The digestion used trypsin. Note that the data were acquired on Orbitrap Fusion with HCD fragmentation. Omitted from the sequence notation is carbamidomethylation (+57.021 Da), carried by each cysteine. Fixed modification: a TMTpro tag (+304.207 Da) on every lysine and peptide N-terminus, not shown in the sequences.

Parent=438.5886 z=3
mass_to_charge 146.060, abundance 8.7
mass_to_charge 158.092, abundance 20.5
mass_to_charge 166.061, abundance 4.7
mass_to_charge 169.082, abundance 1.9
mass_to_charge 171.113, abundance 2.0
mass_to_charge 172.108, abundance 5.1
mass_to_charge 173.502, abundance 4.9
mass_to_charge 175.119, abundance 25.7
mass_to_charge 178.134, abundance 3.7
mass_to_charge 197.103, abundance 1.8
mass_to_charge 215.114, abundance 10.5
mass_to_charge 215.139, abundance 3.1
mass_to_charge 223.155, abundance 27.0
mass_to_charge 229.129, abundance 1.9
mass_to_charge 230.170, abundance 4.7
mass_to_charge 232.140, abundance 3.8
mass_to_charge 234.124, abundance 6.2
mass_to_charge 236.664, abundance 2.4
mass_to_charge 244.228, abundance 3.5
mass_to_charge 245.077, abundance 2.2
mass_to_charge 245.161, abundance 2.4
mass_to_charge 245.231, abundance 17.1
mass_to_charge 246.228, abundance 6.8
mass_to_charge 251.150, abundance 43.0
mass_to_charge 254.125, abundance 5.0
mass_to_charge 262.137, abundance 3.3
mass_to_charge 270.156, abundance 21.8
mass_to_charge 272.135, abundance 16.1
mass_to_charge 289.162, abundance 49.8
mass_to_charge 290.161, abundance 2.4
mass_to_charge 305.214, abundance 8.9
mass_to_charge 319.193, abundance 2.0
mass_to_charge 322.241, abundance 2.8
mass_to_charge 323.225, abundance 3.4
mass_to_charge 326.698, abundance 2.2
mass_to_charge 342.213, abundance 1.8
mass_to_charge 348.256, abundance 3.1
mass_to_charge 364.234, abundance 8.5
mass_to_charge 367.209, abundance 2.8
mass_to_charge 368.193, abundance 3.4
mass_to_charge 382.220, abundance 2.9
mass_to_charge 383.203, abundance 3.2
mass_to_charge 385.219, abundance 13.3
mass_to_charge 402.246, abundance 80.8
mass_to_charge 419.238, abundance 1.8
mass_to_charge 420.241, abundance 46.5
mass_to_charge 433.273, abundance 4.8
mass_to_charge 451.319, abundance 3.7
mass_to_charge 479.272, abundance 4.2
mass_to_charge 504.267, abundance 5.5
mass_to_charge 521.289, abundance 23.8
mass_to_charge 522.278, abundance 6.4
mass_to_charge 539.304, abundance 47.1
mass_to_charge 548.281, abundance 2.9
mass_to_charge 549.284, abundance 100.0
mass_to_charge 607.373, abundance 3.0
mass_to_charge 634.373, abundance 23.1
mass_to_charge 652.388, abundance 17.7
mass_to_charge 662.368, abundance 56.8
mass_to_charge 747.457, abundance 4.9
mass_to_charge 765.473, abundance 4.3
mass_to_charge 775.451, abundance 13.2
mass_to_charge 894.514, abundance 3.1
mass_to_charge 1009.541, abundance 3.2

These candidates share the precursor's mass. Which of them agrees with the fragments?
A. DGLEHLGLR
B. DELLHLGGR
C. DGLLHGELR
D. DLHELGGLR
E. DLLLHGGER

DELLHLGGR (B). The number of matched b and y ions is 3 for A, 14 for B, 3 for C, 4 for D and 3 for E.

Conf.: 99%
Assigned peaks:
175.119 y1
232.140 y2
289.162 y3
402.246 y4
539.304 y5
270.156 y5++
652.388 y6
326.698 y6++
765.473 y7
894.514 y8
420.241 b1
549.284 b2
662.368 b3
775.451 b4
158.092 y1-NH3
215.114 y2-NH3
272.135 y3-NH3
385.219 y4-NH3
522.278 y5-NH3
521.289 a2
634.373 a3
747.457 a4
171.113 int LG
223.155 int LH-CO
251.150 int LH
364.234 int LLH
305.214 intact tag